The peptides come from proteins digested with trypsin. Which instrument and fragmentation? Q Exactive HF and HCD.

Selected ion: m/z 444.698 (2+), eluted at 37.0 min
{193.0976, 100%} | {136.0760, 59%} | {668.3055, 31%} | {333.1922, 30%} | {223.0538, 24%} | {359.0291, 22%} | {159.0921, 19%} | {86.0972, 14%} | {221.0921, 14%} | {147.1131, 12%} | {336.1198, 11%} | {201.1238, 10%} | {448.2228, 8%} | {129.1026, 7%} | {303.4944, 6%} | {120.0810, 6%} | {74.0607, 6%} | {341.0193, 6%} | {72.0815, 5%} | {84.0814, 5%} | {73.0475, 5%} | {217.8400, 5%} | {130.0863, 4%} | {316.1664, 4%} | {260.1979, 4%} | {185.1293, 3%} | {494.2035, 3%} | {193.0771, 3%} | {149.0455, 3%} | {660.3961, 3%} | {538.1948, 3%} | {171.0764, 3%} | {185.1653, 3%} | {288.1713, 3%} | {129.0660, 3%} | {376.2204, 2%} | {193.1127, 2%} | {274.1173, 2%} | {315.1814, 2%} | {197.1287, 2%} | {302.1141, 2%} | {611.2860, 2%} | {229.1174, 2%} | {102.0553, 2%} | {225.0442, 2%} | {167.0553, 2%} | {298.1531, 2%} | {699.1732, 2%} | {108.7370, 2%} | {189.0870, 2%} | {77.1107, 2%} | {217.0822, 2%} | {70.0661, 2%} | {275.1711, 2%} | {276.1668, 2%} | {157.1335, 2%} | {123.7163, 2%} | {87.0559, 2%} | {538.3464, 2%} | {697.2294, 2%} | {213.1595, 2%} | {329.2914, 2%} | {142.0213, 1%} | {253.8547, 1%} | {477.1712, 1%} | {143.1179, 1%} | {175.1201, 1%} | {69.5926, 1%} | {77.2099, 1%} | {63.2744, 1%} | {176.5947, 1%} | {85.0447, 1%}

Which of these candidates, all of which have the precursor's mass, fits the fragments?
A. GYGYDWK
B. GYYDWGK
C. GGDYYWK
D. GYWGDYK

(A)
b and y ion matches: 6 for A, 3 for B, 2 for C and 3 for D.

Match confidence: confident
Fragment assignments: y1 +K = 147.1131; y2 +W = 333.1922; y3 +D = 448.2228; y4 +Y = 611.2860; y5 +G = 668.3055; b2 +GY = 221.0921; y1-18 = 129.1026; y1-17 = 130.0863; y2-18 = 315.1814; y2-17 = 316.1664; b5-18 = 538.1948; a2 = 193.0976; int(DW-28) = 274.1173; int(DW) = 302.1141; int(GYD) = 336.1198; Imm-K-17 = 84.0814; Imm-Y = 136.0760; Imm-W = 159.0921